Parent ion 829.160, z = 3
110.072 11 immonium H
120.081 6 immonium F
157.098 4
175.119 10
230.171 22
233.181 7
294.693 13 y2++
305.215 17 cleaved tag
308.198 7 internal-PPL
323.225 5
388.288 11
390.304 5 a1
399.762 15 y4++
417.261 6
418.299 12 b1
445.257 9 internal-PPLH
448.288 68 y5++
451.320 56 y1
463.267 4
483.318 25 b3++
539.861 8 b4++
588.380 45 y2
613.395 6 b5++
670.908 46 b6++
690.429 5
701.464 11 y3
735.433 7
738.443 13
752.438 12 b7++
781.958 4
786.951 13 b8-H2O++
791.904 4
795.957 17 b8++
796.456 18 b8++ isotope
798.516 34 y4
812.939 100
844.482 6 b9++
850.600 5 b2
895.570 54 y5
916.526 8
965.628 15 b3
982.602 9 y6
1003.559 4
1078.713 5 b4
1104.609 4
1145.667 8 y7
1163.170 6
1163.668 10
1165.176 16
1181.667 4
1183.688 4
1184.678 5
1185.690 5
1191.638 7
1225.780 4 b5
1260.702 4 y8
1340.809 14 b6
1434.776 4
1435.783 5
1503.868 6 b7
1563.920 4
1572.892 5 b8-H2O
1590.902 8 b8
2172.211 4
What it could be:
1. [TMTpro]-LK[TMTpro]DLFDYSPPLHK[TMTpro] (0.99)
Mods: a TMTpro tag on the N-terminus, a TMTpro tag on K2 and a TMTpro tag on K13; Elemental formula: C99[13C]21H188N20[15N]6O29; Matched intensity: 67%; Cleavages seen: 12 of 12; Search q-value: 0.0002; Protein: Bcl-2-associated transcription factor 1 (BCLAF1, Q9NYF8); Organism: Homo sapiens; Measured neutral mass: 2484.458 Da; Residues the ladder does not order: none

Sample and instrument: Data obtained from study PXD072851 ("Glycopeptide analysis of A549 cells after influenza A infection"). The sample: organism: Homo sapiens; influenza A virus; strain: A549; material: cells; fraction: F13. The digesting enzyme was trypsin. For these spectra the fragmentation method was HCD.